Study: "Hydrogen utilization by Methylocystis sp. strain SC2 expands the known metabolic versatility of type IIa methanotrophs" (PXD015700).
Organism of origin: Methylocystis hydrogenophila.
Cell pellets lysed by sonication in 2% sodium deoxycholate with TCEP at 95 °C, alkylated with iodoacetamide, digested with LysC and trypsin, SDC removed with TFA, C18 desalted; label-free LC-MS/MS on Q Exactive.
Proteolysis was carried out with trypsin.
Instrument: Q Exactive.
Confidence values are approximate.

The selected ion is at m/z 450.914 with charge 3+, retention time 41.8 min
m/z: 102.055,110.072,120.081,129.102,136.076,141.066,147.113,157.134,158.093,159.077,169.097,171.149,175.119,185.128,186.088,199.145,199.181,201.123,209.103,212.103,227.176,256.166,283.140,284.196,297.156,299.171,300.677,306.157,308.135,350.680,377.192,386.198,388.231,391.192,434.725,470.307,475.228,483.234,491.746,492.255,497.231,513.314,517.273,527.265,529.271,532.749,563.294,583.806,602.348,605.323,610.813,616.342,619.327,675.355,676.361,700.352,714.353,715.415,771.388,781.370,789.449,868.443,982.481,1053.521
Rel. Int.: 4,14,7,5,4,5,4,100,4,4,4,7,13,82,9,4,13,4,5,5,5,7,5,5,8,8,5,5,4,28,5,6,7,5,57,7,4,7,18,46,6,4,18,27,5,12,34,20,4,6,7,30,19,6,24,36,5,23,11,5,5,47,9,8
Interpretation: IAIANPAHAPYGR
Probability: 99%
Lower-ranked matches: nothing close
Chemical formula: C61H95N19O16
Explained intensity: 72%
From protein: Molybdate ABC transporter substrate-binding protein (modA, A0ABX6EJX8)
Residues: 134-146
Observed mass: 1349.720 Da
Ion assignments:
m/z 175.12: y1
m/z 492.26: y4
m/z 563.29: y5
m/z 700.35: y6
m/z 350.68: y6(2+)
m/z 771.39: y7
m/z 386.20: y7(2+)
m/z 868.44: y8
m/z 434.73: y8(2+)
m/z 982.48: y9
m/z 491.75: y9(2+)
m/z 1053.52: y10
m/z 527.27: y10(2+)
m/z 583.81: y11(2+)
m/z 619.33: y12(2+)
m/z 185.13: b2
m/z 158.09: y1-17
m/z 377.19: y3-18
m/z 475.23: y4-17
m/z 483.23: y9-17(2+)
m/z 610.81: y12-17(2+)
m/z 157.13: a2
m/z 169.10: int PA
m/z 186.09: int AN
m/z 209.10: int AH
m/z 212.10: int NP
m/z 256.17: int AIA
m/z 283.14: int ANP
m/z 299.17: int IAN
m/z 306.16: int PAH
m/z 110.07: Imm-H
m/z 136.08: Imm-Y